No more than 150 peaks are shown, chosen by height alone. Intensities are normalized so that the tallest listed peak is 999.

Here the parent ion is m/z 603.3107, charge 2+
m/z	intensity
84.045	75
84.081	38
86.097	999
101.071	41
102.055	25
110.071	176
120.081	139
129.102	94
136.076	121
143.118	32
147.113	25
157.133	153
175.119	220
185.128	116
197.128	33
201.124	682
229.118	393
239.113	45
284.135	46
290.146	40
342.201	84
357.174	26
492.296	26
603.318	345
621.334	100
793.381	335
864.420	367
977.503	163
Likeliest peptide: DILAGDEAVFR (prob. 99%)
Mass error: -1.6 ppm
Explained intensity: 79%
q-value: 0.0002
Neutral mass: 1204.607 Da
Identified fragments: 84.045 [immonium E-H2O], 86.097 [immonium L/I], 102.055 [immonium E], 120.081 [immonium F], 157.133 [LA-CO internal], 175.119 [y1], 185.128 [LA internal], 201.124 [a2], 229.118 [b2], 342.201 [b3], 357.174 [LAGD internal], 492.296 [y4], 621.334 [y5], 793.381 [y7], 864.420 [y8], 977.503 [y9]

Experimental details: Organism: Microbacterium sp. Recorded for this sample: strain: HG3. The protein sample was treated with trypsin for digestion. Note that the instrument was Q Exactive HF.